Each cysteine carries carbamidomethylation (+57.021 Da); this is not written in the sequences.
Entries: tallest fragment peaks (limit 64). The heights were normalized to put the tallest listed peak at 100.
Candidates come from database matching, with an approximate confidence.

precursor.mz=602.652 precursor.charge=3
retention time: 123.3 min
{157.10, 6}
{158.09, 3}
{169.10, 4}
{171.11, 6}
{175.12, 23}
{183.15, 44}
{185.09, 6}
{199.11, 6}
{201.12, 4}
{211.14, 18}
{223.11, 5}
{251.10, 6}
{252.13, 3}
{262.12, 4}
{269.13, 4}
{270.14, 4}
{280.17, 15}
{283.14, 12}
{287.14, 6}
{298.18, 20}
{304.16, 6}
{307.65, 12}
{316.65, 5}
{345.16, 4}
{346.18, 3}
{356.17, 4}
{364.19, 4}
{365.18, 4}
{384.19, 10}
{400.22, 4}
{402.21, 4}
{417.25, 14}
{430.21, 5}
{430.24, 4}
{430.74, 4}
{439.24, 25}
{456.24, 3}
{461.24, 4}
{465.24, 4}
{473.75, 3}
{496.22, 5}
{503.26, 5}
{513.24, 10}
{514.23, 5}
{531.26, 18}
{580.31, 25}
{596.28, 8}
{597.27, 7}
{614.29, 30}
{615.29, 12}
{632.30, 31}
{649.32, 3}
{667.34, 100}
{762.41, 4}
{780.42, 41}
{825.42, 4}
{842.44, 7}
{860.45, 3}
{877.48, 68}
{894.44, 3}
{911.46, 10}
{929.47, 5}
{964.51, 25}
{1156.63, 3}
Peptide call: TPANFTPLSPLSYIER
ID confidence: very strong, 98%
Mods: none
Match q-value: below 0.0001
Protein match: 3-methylmercaptopropionyl-CoA ligase (SPO0677, Q5LVM3)
Neutral mass: 1804.934 Da
Order not fixed by the main ion series: T1-P2, P7-L8
Annotated peaks: 667.34 is y(5); 877.48 is y(7); 183.15 is PL-CO internal; 780.42 is y(6); 632.30 is b(6); 614.29 is b(6)-H2O; 964.51 is y(8); 439.24 is y(7)^2; 580.31 is y(4); 175.12 is y(1); 298.18 is PLS internal; 211.14 is PL internal; 531.26 is b(5); 280.17 is PLS-H2O internal; 417.25 is y(3); 283.14 is PAN internal; 911.46 is b(9)-H2O; 513.24 is b(5)-H2O; 384.19 is b(4); 842.44 is b(8); 304.16 is y(2); 171.11 is a(2); 287.14 is y(2)-NH3; 199.11 is b(2); 157.10 is SP-CO internal; 251.10 is SY internal; 185.09 is SP internal; 503.26 is a(5); 430.21 is PANF internal; 514.23 is b(5)-NH3; 223.11 is SY-CO internal; 929.47 is b(9); 169.10 is PA internal; 400.22 is y(3)-NH3; 262.12 is NF internal; 201.12 is LS internal; 270.14 is b(3); 762.41 is y(6)-H2O; 364.19 is LSY internal; 430.24 is y(7)-H2O^2; 461.24 is PLSY internal; 473.75 is y(8)-H2O^2; 860.45 is y(7)-NH3; 1156.63 is y(10)-H2O; 158.09 is y(1)-NH3; 252.13 is b(3)-H2O; 346.18 is FTP internal; 649.32 is y(5)-H2O

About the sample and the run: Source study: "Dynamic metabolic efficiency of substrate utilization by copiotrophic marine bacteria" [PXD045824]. Species in the dataset: Alteromonas macleodii and Ruegeria pomeroyi DSS-3. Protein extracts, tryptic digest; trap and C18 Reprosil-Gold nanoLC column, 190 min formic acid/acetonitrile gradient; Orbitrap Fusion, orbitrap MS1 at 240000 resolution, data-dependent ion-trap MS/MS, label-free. Recorded for this sample: strain: DSS-3; material: cells; medium: acetate. Proteins were subjected to digestion with trypsin. Recorded on Orbitrap Fusion.